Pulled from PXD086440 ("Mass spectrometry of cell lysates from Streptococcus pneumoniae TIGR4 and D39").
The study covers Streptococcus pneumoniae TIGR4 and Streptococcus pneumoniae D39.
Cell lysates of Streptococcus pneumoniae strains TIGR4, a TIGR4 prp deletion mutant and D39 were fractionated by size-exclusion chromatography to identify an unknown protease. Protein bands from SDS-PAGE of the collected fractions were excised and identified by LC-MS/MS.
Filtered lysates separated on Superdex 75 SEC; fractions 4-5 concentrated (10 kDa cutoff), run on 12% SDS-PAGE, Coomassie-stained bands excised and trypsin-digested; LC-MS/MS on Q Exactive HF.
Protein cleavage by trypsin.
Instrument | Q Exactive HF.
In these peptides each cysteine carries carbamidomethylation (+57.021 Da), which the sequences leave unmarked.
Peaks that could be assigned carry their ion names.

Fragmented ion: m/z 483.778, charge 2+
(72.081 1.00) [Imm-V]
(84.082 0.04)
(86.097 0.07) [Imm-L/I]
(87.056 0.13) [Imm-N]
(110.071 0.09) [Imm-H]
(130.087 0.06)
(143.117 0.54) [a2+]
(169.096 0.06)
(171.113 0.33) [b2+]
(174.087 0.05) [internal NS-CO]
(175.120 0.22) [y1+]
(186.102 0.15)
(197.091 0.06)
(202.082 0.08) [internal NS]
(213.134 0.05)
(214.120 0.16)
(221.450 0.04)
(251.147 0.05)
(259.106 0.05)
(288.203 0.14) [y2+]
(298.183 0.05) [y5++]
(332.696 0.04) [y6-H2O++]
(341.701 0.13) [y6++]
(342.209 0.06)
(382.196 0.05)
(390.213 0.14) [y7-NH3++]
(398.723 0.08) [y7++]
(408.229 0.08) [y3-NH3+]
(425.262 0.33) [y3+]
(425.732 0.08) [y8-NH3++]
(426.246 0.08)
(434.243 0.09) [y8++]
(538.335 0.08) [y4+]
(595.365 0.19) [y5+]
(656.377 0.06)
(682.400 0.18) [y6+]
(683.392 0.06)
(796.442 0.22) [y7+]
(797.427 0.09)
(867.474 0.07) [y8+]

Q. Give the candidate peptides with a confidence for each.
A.
  VANSGIHIR 99%